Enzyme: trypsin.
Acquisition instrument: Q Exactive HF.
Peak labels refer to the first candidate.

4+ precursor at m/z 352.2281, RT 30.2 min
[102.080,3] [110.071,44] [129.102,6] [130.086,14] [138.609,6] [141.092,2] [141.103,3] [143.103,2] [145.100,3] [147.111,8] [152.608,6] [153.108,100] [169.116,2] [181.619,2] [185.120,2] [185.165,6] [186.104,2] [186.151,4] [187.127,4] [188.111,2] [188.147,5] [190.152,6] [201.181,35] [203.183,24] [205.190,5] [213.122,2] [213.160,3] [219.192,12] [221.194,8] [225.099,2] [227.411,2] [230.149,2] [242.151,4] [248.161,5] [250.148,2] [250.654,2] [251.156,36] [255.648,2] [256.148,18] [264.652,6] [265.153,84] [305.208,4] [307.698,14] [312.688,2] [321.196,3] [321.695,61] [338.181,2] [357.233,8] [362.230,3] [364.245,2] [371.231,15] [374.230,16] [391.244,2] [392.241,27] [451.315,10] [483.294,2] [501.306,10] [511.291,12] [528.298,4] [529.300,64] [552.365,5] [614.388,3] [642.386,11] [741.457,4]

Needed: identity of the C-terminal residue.
K = lysine.

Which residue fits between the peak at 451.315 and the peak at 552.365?
The interval measures 101.050 and matches threonine (T), residue mass 101.048.

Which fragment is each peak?
* 451.315 = y1 +K(itraq8)
* 552.365 = y2 +T
* 392.241 = b1 +(itraq8)-S
* 529.300 = b2 +H
* 265.153 = b2(2+)
* 642.386 = b3 +L
* 321.695 = b3(2+)
* 741.457 = b4 +V
* 371.231 = b4(2+)
* 511.291 = b2-H2O
* 256.148 = b2-H2O(2+)
* 312.688 = b3-H2O(2+)
* 362.230 = b4-H2O(2+)
* 364.245 = a1
* 501.306 = a2
* 614.388 = a3
* 185.165 = int(LV-CO)
* 213.160 = int(LV)
* 110.071 = H immonium
* 305.208 = tag ion

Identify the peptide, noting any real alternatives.
1) (itraq8)-SHLVLTK(itraq8): 0.99